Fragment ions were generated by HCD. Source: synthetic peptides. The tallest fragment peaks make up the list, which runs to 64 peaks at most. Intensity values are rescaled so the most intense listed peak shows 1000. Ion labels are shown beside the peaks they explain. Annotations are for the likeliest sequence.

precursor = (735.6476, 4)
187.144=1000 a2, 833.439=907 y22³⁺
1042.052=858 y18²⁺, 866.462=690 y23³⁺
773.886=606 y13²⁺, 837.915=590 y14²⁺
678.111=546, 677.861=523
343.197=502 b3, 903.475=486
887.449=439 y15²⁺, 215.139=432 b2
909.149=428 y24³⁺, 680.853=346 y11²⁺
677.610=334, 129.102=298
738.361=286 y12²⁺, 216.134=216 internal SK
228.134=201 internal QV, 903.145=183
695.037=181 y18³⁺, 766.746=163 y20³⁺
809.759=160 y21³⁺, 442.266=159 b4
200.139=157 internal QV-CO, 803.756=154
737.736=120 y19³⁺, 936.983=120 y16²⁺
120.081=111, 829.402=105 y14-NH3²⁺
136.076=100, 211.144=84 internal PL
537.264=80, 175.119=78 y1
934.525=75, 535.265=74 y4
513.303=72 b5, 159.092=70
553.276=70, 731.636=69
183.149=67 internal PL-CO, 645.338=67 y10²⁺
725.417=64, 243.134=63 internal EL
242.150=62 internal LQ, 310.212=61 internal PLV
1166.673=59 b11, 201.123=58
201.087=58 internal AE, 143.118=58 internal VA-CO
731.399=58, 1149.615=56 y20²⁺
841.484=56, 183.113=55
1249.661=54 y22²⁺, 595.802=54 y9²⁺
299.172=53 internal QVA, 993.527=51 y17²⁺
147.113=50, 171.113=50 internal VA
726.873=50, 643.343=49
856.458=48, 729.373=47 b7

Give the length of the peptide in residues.
26 amino acid residues.

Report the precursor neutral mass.
Subtract 1.00728 from the m/z and multiply the result by 4: 2938.561 Da.

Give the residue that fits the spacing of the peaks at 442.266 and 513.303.
It works out to 71.037, which fits alanine (A) (residue mass 71.037).

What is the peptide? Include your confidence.
TLQVAESKPLVVQADAVQRELESC[Carbamidomethyl]LR
Estimated confidence: 99%

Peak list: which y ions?
y1, y4, y9, y10, y11, y12, y13, y14, y15, y16, y17, y18, y19, y20, y21, y22, y23 and y24.

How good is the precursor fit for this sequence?
Computed m/z 735.6459, giving +2.3 ppm error.

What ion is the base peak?
Assignment for m/z 187.144: a2, i.e. the first 2 residues (TL), charge 1+, minus CO.

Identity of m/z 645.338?
The signal at m/z 645.338 corresponds to y10²⁺, namely the last 10 residues (VQRELESCLR), charge 2+.